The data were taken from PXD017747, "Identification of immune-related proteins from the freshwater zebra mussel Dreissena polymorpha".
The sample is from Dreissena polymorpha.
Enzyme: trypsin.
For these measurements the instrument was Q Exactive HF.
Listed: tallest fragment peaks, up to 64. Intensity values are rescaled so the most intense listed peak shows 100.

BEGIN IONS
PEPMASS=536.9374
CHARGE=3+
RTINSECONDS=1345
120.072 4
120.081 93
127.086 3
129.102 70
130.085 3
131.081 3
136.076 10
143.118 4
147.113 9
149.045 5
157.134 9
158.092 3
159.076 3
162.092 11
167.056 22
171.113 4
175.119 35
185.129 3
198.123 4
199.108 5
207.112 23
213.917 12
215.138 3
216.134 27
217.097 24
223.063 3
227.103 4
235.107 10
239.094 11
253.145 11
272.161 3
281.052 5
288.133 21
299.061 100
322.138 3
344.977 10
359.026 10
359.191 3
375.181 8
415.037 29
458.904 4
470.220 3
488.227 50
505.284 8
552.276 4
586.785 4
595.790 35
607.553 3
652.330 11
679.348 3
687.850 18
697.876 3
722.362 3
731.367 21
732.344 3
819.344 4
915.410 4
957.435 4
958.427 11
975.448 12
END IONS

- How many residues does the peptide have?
  Length: 14 residues.

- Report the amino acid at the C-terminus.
  Arginine [R].

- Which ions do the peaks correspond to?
  175.119 = y1, 505.284 = y4, 253.145 = y4 2+, 375.181 = y6 2+, 975.448 = y8, 488.227 = y8 2+, 552.276 = y9 2+, 595.790 = y10 2+, 652.330 = y11 2+, 687.850 = y12 2+, 458.904 = y12 3+, 731.367 = y13 2+, 235.107 = b2, 158.092 = y1-NH3, 957.435 = y8-H2O, 958.427 = y8-NH3, 586.785 = y10-H2O 2+, 722.362 = y13-H2O 2+, 217.097 = b2-H2O, 288.133 = b3-H2O, 207.112 = a2, 131.081 = int(SA-CO), 157.134 = int(AL-CO), 159.076 = int(SA), 185.129 = int(AL), 198.123 = int(SK-H2O), 199.108 = int(PE-CO), 216.134 = int(SK), 227.103 = int(PE), 272.161 = int(SAL), 359.191 = int(SALS), 120.081 = imm(F)

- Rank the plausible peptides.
  FSALSKPEEDSSRR 0.99